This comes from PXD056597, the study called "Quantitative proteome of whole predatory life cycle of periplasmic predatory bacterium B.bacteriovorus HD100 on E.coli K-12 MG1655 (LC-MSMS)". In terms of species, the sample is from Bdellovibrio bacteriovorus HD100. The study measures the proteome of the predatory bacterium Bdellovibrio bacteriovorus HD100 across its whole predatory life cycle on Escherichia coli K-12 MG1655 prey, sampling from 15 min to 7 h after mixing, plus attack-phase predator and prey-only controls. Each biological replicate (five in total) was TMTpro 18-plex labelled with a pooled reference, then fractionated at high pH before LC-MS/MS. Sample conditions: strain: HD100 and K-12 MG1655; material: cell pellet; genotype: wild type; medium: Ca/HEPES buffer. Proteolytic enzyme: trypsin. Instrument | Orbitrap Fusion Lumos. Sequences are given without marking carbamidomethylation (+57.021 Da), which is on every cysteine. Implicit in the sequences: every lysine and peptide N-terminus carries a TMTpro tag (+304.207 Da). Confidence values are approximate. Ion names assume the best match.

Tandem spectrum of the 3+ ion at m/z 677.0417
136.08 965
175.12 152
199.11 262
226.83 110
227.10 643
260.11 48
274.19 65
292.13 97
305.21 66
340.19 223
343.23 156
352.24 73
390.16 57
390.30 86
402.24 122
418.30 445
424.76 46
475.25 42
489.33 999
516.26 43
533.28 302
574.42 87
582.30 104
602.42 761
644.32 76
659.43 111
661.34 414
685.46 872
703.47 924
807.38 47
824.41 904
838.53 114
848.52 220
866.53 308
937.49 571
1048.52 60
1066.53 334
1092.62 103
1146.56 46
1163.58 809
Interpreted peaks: 489.33 [b2]; 136.08 [Y immonium]; 703.47 [b4]; 824.41 [y6]; 685.46 [b4-H2O]; 1163.58 [y9]; 602.42 [b3]; 227.10 [PE internal]; 937.49 [y7]; 418.30 [b1]; 661.34 [y5]; 1066.53 [y8]; 866.53 [b5]; 533.28 [y4]; 199.11 [PE-CO internal]; 340.19 [PEI internal]; 848.52 [b5-H2O]; 175.12 [y1]; 402.24 [y3]; 838.53 [a5]; 582.30 [y9++]; 1092.62 [b7]; 292.13 [YQ internal]; 574.42 [a3]; 390.30 [a1]; 644.32 [y5-NH3]; 305.21 [tag ion]; 274.19 [y2]; 1048.52 [y8-H2O]; 390.16 [YPE internal]; 260.11 [QM internal]; 807.38 [y6-NH3]; 1146.56 [y9-NH3]; 516.26 [y4-NH3]; 475.25 [ITYP internal]
Candidate: LAITYPEIYQMQVR 0.99
Modifications: only the fixed ones; Molecular formula: C87[13C]7H150N20[15N]2O25S; Calculated mass: 2028.1039 Da; Mass error: -0.3 ppm; Intensity explained: 96%; Bonds covered: 13 of 13; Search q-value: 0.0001; From protein: Pyruvate, phosphate dikinase (ppdK, Q6MNT6); Location: 696-709; Species: Bdellovibrio bacteriovorus